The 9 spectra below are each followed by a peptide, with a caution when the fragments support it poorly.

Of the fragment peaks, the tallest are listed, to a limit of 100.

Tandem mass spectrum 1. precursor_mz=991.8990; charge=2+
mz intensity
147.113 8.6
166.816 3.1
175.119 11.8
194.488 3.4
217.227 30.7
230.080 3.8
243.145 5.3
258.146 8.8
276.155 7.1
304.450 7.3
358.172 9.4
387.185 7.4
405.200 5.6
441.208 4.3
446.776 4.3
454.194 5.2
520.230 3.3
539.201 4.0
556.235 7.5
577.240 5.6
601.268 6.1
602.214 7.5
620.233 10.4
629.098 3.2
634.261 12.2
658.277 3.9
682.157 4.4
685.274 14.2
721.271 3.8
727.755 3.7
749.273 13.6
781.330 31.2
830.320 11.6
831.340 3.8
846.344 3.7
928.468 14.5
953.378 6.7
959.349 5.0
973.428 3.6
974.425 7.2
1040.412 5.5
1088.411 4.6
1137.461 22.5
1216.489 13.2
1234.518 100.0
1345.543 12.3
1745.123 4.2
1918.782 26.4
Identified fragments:
y1: 147.113
y2: 276.155
y3: 405.200
y4: 520.230
y5: 577.240
y6: 634.261
y7: 781.330
y9: 953.378
y10: 1040.412
y11: 1137.461
y12: 1234.518
b2: 243.145
b3: 358.172
b5: 620.233
b6: 749.273
b7: 846.344
y2-H2O: 258.146
y3-H2O: 387.185
y12-H2O: 1216.489
y13-H2O: 1345.543
b4-CH4SO: 441.208
b5-CH4SO: 556.235
b5-H2O: 602.214
b6-CH4SO: 685.274
PPSGD internal: 454.194
Call: KNDM[Oxidation]DEPPSGDFGGDEEK, probability 99%
Precursor error: -0.6 ppm
Share of listed intensity explained: 66%
Protein: Chromodomain-helicase-DNA-binding protein 4 (CHD4, Q14839)
Organism: Homo sapiens
Neutral mass: 1981.783 Da

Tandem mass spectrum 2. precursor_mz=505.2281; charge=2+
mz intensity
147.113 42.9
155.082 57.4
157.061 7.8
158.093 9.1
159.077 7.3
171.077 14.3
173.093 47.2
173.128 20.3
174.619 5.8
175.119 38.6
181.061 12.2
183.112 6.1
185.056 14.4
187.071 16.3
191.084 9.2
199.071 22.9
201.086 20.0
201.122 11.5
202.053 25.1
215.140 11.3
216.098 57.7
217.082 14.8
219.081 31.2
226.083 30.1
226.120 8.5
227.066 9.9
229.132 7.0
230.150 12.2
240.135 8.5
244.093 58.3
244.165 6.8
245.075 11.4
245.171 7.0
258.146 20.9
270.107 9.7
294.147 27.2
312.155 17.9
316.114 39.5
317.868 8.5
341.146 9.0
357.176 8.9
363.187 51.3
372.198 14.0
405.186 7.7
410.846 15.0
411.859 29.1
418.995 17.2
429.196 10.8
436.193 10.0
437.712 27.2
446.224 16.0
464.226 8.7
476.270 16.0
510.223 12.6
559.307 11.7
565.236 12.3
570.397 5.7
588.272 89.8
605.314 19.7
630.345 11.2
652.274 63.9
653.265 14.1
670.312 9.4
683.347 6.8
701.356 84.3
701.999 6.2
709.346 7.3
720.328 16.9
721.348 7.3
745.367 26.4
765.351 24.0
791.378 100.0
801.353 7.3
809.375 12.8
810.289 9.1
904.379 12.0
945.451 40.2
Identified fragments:
y1: 147.113
y3: 363.187
y4: 476.270
y5: 605.314
y6: 720.328
y7: 791.378
b2: 219.081
y2-H2O: 258.146
b2-CH4SO: 155.082
b3-CH4SO: 226.120
b4-CH4SO: 341.146
a2: 191.084
Call: AM[Oxidation]ADELSEK, probability 98%
Precursor error: -1.7 ppm
Share of listed intensity explained: 23%
Protein: Caveolin-1 (CAV1, Q03135)
Organism: Homo sapiens
Neutral mass: 1008.442 Da

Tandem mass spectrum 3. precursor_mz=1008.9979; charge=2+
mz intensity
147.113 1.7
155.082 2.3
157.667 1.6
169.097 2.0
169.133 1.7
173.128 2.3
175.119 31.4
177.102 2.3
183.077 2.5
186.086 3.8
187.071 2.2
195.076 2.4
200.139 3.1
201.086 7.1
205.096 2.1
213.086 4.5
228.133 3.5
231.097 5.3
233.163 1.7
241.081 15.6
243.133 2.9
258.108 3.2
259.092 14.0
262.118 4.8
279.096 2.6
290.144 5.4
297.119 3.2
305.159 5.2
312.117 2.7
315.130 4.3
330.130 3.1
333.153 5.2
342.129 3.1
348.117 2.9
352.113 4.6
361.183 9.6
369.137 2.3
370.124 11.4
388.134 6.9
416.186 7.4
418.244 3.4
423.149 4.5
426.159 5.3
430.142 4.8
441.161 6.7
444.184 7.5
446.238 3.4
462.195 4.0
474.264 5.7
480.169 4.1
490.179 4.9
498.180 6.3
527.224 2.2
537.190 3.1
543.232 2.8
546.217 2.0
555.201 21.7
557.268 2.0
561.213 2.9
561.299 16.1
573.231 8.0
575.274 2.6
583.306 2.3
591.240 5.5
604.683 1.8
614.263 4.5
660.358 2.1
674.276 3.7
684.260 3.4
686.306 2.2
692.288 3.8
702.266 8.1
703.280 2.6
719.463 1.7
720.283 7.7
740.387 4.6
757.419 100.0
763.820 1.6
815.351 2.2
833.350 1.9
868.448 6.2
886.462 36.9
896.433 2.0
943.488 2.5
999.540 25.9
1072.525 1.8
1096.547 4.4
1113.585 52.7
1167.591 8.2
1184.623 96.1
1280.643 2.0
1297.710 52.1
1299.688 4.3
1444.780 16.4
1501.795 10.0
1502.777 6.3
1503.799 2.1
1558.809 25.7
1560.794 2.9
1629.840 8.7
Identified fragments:
y1: 175.119
y2: 290.144
y3: 361.183
y4: 474.264
y5: 561.299
y6: 660.358
y7: 757.419
y8: 886.462
y9: 999.540
y10: 1113.585
y11: 1184.623
y12: 1297.710
y13: 1444.780
y14: 1501.795
y15: 1558.809
y16: 1629.840
b2: 259.092
b3: 388.134
b7: 720.283
y7-NH3: 740.387
y8-H2O: 868.448
y10-NH3: 1096.547
y11-NH3: 1167.591
b2-H2O: 241.081
b3-H2O: 370.124
b4-H2O: 441.161
b5-H2O: 498.180
b6-H2O: 555.201
b7-H2O: 702.266
b8-H2O: 815.351
a2: 231.097
a7: 692.288
GF-CO internal: 177.102
EA-H2O internal: 183.077
AN internal: 186.086
AD internal: 187.071
NL-CO internal: 200.139
EA internal: 201.086
GF internal: 205.096
NL internal: 228.133
LE internal: 243.133
EAG internal: 258.108
GGF internal: 262.118
EEA-H2O internal: 312.117
EAGG internal: 315.130
EEA internal: 330.130
AGGF internal: 333.153
FIAN internal: 446.238
PVSLAD internal: 583.306
Call: EEEAGGFIANLEPVSLADR, probability 99%
Precursor error: +0.6 ppm
Share of listed intensity explained: 80%
Protein: Exosome complex component RRP4 (EXOSC2, Q13868)
Organism: Homo sapiens
Neutral mass: 2015.981 Da

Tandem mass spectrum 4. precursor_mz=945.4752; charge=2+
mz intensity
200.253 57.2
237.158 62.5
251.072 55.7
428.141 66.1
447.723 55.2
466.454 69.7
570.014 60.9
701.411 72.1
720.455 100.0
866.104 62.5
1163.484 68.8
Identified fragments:
b10: 1163.484
Call: VNFEDIGWDSWIIAPK, probability 60%
Neutral mass: 1888.936 Da

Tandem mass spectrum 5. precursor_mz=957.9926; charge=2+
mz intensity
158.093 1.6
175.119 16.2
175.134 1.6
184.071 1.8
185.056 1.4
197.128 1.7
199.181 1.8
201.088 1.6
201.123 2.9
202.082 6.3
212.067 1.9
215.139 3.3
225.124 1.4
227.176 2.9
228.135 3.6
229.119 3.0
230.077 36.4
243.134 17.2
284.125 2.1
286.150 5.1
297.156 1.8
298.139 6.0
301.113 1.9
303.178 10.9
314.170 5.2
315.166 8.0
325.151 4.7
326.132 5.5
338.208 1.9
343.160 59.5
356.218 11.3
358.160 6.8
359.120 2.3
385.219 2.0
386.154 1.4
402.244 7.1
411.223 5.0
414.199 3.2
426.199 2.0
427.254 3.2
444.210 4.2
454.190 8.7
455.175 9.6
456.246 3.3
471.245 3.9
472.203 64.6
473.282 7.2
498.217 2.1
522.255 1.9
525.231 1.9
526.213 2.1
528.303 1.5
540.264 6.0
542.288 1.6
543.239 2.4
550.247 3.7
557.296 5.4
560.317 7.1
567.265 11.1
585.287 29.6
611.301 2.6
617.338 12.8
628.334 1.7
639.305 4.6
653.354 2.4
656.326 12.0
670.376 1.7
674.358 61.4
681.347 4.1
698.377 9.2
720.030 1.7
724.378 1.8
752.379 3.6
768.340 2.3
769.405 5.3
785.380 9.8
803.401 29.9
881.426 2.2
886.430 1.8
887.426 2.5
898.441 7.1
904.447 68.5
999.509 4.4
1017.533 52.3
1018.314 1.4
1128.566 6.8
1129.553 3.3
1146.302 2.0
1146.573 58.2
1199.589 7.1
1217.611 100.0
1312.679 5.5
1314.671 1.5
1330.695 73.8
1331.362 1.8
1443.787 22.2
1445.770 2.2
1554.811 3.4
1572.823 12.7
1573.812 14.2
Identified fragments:
y1: 175.119
y13: 1443.787
y14: 1572.823
b2: 230.077
b3: 343.160
b4: 472.203
b12: 1312.679
b14: 1554.811
y1-NH3: 158.093
b2-H2O: 212.067
b3-H2O: 325.151
b3-NH3: 326.132
b4-H2O: 454.190
b4-NH3: 455.175
a2: 202.082
a3: 315.166
a4: 444.210
EIA internal: 314.170
DLE internal: 358.160
PEIA internal: 411.223
Call: NDLEM[Oxidation]GIKAARPEIADR, probability 90%
Precursor error: +4.0 ppm
Share of listed intensity explained: 27%
Protein: Target of EGR1 protein 1 (TOE1, Q96GM8)
Organism: Homo sapiens
Neutral mass: 1913.971 Da

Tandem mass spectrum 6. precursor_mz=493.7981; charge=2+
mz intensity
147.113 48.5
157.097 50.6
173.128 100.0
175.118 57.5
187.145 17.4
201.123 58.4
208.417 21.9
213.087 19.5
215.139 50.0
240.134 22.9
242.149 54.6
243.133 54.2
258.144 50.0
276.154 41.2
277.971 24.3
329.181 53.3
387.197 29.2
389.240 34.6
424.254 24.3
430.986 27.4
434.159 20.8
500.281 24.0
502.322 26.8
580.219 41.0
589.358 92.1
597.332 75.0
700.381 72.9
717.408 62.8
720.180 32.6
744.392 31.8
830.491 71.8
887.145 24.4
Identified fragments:
y1: 147.113
y2: 276.154
y3: 389.240
y4: 502.322
y5: 589.358
y6: 717.408
y7: 830.491
b2: 157.097
y2-H2O: 258.144
y6-NH3: 700.381
LQS internal: 329.181
Call: GVLQSLIEK, probability 99%
Precursor error: +0.9 ppm
Share of listed intensity explained: 43%
Protein: Protein strawberry notch homolog 1 (SBNO1, A3KN83)
Organism: Homo sapiens
Neutral mass: 985.582 Da

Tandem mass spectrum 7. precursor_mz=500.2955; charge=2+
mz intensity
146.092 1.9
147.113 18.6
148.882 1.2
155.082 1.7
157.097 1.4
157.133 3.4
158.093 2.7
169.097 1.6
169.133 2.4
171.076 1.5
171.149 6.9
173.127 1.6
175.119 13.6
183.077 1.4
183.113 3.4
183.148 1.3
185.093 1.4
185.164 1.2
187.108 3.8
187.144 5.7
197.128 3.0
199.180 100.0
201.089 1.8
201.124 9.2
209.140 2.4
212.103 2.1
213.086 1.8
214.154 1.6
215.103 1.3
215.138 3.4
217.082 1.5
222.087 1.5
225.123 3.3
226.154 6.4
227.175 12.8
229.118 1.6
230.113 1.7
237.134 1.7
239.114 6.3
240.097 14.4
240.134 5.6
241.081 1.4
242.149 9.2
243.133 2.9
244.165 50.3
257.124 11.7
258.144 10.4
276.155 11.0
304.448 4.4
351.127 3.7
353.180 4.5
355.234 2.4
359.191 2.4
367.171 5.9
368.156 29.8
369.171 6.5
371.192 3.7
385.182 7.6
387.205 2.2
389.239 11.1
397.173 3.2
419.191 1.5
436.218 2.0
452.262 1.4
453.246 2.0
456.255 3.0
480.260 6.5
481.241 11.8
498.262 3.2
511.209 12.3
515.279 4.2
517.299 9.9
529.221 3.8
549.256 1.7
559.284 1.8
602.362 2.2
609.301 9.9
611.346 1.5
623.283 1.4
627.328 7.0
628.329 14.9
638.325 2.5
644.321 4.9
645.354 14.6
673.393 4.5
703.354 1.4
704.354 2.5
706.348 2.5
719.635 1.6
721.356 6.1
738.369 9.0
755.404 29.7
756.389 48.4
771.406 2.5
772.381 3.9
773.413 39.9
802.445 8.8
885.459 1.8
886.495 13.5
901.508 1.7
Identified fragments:
y1: 147.113
y2: 276.155
y3: 389.239
y4: 517.299
y5: 645.354
y6: 773.413
y6^2: 387.205
y7: 886.495
b2: 227.175
b3: 355.234
b5: 611.346
y2-H2O: 258.144
y5-NH3: 628.329
y6-H2O: 755.404
y6-NH3: 756.389
a2: 199.180
IQ-CO internal: 214.154
LE-CO internal: 215.138
LE-H2O internal: 225.123
IQ internal: 242.149
LE internal: 243.133
QQ internal: 257.124
QLE-H2O internal: 353.180
QLE internal: 371.192
QQQ internal: 385.182
Call: LIQQQLEK, probability 99%
Precursor error: +0.4 ppm
Share of listed intensity explained: 52%
Protein: Signal recognition particle receptor subunit beta (SRPRB, Q9Y5M8)
Organism: Homo sapiens
Neutral mass: 998.576 Da

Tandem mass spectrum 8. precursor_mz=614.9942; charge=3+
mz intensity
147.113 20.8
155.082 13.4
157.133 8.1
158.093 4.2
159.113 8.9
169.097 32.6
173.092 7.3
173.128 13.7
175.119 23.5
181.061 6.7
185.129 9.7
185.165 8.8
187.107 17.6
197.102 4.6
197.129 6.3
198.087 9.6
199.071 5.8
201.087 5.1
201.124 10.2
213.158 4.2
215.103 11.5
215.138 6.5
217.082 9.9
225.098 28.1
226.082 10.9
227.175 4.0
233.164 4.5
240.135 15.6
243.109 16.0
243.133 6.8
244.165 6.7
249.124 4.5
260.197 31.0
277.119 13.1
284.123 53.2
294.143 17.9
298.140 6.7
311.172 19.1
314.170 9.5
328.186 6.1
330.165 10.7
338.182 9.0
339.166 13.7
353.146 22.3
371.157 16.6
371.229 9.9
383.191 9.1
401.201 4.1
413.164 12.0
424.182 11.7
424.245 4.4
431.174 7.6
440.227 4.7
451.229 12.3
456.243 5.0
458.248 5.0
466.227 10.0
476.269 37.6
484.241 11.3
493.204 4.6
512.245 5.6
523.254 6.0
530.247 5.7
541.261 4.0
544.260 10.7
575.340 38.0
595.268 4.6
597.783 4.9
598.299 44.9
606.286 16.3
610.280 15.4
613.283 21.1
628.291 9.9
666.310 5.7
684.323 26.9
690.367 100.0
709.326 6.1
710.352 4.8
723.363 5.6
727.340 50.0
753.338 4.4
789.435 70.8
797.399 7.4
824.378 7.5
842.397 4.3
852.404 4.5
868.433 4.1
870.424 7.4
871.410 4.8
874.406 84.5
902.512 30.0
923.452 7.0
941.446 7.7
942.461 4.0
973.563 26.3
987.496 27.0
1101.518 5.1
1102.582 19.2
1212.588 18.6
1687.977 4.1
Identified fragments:
y1: 147.113
y2: 260.197
y4: 476.269
y5: 575.340
y6: 690.367
y7: 789.435
y8: 902.512
y9: 973.563
y10: 1102.582
b2: 187.107
b6: 541.261
b7: 628.291
b9: 870.424
b10: 941.446
y3-H2O: 371.229
b2-H2O: 169.097
b3-H2O: 240.135
b6-H2O: 523.254
b7-H2O: 610.280
b8-H2O: 723.363
b9-H2O: 852.404
b10-H2O: 923.452
a2: 159.113
PGE internal: 284.123
IEA internal: 314.170
LVD internal: 328.186
ESI internal: 330.165
PGES internal: 371.157
SIEA internal: 401.201
DVSE internal: 431.174
PGESI internal: 484.241
PGESIE internal: 613.283
Call: VSAPGESIEALVDVSELK, probability 99%
Precursor error: -0.8 ppm
Share of listed intensity explained: 46%
Protein: Protein AHNAK2 (AHNAK2, Q8IVF2)
Organism: Homo sapiens
Neutral mass: 1841.961 Da

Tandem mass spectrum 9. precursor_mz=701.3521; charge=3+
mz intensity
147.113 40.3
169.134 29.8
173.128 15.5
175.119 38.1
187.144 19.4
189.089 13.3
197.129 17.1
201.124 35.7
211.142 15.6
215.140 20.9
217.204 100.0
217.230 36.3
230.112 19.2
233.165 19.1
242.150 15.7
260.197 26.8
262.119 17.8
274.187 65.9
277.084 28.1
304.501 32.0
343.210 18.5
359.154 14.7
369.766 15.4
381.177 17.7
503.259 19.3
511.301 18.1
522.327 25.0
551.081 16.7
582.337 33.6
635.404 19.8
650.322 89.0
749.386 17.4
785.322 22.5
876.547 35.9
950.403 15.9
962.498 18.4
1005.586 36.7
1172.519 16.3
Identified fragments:
y1: 147.113
y2: 260.197
y4: 522.327
y5: 635.404
y8: 876.547
y9: 1005.586
b3: 359.154
b8: 950.403
b7-H2O: 785.322
GAI internal: 242.150
Call: DKDDELSFM[Oxidation]EGAIIYVIK, probability 90%
Precursor error: +2.6 ppm
Share of listed intensity explained: 24%
Protein: Abl interactor 1 (ABI1, Q8IZP0)
Organism: Homo sapiens
Neutral mass: 2101.034 Da

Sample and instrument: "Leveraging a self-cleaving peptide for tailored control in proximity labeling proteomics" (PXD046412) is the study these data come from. The sample was sourced from Homo sapiens. The study tests a T2A self-cleaving peptide and a non-cleavable mutant as matched controls for TurboID proximity labeling, so that the protein of interest is present in both experimental and control setups. It is applied to find interactors of the glucocorticoid receptor and the SARS-CoV-2 nucleocapsid and NSP7 proteins in doxycycline-inducible human cells. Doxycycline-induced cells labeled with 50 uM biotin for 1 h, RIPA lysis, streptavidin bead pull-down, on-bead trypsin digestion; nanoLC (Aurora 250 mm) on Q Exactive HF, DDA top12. Proteolysis was carried out with trypsin. The instrument used was Q Exactive HF. Charge deconvolution was applied to those fragments whose charge was readable.